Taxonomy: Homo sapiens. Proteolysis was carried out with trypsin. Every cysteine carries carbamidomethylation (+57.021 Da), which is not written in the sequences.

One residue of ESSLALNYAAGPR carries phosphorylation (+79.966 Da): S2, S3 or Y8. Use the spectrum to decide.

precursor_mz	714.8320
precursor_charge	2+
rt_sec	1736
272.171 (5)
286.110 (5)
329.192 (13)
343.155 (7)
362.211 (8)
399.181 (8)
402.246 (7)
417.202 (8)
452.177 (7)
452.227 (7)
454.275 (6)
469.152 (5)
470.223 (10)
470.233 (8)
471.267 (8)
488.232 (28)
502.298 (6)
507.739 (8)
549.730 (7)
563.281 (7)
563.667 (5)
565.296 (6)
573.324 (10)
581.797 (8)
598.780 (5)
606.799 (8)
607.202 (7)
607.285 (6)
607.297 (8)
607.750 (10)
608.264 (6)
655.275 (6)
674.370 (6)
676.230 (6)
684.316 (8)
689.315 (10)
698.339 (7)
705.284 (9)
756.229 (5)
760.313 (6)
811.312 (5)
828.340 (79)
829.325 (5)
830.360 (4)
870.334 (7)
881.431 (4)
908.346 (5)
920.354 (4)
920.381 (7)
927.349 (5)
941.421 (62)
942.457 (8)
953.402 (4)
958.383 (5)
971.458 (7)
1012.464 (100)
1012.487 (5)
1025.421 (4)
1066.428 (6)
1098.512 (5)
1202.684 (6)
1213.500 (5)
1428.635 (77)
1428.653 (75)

y7 at 828.340, y8 at 941.421 and y9 at 1012.464 will fit Y8 but will not fit S3. Looking at y7 at 828.340, y8 at 941.421 and y9 at 1012.464, the match is with Y8, not with S2. The site is Y8: ESSLALNY(+79.97)AAGPR.

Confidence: near certain, 99%
Interpreted peaks:
y2	272.17
y3	329.19
y5	471.27
y7	828.34
y8	941.42
y9	1012.46
y10²⁺	563.28
y11²⁺	606.80
b4	417.20
b5	488.23
b8	958.38
y7-NH3	811.31
b4-H2O	399.18
b5-H2O	470.22
b7-NH3	698.34
prec	1428.65
y11²⁺ M+1	607.30